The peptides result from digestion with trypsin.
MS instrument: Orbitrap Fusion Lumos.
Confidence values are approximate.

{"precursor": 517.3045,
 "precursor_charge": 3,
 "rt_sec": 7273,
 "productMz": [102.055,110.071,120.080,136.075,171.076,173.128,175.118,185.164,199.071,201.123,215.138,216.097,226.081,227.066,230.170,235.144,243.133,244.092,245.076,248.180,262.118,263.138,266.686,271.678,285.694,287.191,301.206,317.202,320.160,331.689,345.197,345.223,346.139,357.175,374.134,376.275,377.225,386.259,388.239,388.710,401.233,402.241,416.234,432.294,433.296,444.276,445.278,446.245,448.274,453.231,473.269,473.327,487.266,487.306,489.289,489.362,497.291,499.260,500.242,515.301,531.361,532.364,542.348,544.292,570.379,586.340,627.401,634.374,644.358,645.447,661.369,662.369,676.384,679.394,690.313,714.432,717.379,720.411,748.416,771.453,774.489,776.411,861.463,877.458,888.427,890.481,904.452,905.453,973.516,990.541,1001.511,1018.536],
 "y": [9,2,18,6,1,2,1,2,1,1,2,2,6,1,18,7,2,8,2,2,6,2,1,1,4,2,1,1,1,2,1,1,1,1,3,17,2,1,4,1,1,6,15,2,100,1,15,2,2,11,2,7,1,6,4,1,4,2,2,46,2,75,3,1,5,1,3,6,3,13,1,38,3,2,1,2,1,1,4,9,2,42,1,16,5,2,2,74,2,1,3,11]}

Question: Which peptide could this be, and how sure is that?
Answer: [+229.1629]-GEVFNELVGK[+229.1629]
Conf.: 99%

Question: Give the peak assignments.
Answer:
y1 376.275
y2 433.296
y3 532.364
y3^2 266.686
y4 645.447
y5 774.489
b1 287.191
b2 416.234
b3 515.301
b4 662.369
b5 776.411
b6 905.453
b7 1018.536
b3-H2O 497.291
b4-H2O 644.358
b6-NH3 888.427
b7-NH3 1001.511
a2 388.239
a3 487.306
a4 634.374
a5 748.416
a6 877.458
a7 990.541
int(EL-CO) 215.138
int(NE-CO) 216.097
int(NE-H2O) 226.081
int(EL) 243.133
int(NE) 244.092
int(FN) 262.118
int(NEL) 357.175
imm(E) 102.055
imm(F) 120.080
whole tag 230.170

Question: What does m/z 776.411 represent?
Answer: The peak at m/z 776.411 is the ion b5, which here means the first 5 residues (GEVFN), charge 1+.

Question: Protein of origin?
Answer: Integrin beta-1 (ITGB1, P53713), residues 229 to 238.

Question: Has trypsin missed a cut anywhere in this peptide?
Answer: None present.

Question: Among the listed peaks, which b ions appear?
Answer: b1, b2, b3, b4, b5, b6 and b7.